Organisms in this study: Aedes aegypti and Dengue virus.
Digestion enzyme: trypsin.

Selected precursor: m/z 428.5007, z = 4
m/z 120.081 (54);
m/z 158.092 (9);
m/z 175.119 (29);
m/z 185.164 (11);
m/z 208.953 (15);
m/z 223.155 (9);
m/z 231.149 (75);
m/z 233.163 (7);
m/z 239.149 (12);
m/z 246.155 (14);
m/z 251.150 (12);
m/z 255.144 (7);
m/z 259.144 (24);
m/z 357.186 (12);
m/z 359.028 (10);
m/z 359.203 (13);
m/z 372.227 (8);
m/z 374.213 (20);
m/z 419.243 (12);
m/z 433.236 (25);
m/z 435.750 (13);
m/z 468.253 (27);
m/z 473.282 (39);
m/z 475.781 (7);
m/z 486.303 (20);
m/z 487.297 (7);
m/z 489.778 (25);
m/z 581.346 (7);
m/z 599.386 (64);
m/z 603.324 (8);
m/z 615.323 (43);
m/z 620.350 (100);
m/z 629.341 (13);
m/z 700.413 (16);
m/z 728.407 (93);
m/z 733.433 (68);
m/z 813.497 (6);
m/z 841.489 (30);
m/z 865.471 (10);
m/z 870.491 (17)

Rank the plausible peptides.
IVRPDFIHLFVQAR
ID confidence: 99%

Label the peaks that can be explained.
y1 = 175.119; y2 = 246.155; y3 = 374.213; y4 = 473.282; y5 = 620.350; y6 = 733.433; y7 = 870.491; y7(2+) = 435.750; b6 = 728.407; b7 = 841.489; b8(2+) = 489.778; y1-NH3 = 158.092; y3-NH3 = 357.186; y5-NH3 = 603.324; a2 = 185.164; a6 = 700.413; a7 = 813.497; internal IH-CO = 223.155; internal IH = 251.150; internal VRPD = 468.253; imm. F = 120.081

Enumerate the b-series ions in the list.
b6, b7 and b8.

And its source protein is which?
Cytochrome P450 (CYP9M6v4, Q17LK4, Aedes aegypti), residues 268 to 281 (not unique: other genes encoding it, 6).

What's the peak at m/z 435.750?
m/z 435.750, ion y7(2+), the last 7 residues (HLFVQAR), charge 2+.